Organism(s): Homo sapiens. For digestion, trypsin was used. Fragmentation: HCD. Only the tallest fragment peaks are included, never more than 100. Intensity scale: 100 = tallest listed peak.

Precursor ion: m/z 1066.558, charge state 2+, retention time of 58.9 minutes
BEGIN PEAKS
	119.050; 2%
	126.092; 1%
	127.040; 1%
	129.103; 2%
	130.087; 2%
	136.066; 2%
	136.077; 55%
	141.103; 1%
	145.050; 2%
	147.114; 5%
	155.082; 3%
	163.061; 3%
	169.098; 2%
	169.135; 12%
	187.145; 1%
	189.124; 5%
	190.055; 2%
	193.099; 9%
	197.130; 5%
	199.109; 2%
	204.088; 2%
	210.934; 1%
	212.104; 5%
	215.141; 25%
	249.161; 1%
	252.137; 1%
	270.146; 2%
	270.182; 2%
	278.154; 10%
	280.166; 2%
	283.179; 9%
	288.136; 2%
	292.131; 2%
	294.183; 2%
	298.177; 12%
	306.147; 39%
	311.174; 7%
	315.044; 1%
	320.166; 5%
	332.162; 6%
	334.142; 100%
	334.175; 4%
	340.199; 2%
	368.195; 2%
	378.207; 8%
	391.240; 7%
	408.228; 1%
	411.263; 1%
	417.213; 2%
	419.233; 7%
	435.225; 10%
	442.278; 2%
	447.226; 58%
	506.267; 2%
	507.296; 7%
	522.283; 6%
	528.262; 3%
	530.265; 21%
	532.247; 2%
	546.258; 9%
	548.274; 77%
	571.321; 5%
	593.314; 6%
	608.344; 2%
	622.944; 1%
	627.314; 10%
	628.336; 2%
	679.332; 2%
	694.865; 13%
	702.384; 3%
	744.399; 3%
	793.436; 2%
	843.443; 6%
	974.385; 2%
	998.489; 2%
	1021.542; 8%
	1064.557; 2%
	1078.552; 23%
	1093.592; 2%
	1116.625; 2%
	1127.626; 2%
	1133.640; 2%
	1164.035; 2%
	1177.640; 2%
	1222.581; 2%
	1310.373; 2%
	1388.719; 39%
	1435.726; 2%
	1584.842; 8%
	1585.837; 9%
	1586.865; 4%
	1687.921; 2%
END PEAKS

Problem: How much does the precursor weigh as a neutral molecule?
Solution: That works out to 2131.101 Da: (m/z − 1.00728) × 2.

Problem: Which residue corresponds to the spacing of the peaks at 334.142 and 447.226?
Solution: Observed difference: 113.084. Matching residue: leucine or isoleucine (L/I). Residue mass: 113.084.

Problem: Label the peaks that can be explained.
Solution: {"334.142": "b3", "548.274": "b5", "447.226": "b4", "136.077": "immonium Y", "1388.719": "y14", "306.147": "a3", "215.141": "internal-IT", "1078.552": "y10", "530.265": "b5-H2O", "694.865": "y14^2+", "298.177": "internal-TPV", "169.135": "internal-PV-CO", "435.225": "internal-GYIT", "627.314": "b6-H2O", "278.154": "y2", "1585.837": "y16 13C", "378.207": "internal-YIT", "1584.842": "y16", "507.296": "internal-PVPGGV", "391.240": "y3", "311.174": "internal-VPGG", "419.233": "a4", "522.283": "y4", "843.443": "y17^2+", "593.314": "y5", "147.114": "y1", "212.104": "internal-PGG", "197.130": "internal-PV", "334.175": "internal-GYI", "744.399": "b7", "155.082": "internal-PG", "129.103": "y1-H2O", "199.109": "internal-TP", "368.195": "internal-PGGVG", "793.436": "y7", "280.166": "internal-TPV-H2O", "130.087": "y1-NH3", "294.183": "internal-PVP", "411.263": "internal-ITPV", "408.228": "internal-PVPGG", "187.145": "internal-IT-CO"}

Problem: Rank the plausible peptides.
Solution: [+42.0106]-AGYITPVPGGVGPMTVAMLMK
Chance of being right: 0.99
Also possible: none close

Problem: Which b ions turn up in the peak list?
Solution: b3, b4, b5 and b7.

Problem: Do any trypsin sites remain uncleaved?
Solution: There are none.

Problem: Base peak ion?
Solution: The peak at m/z 334.142 is b3: the first 3 residues (AGY), charge 1+.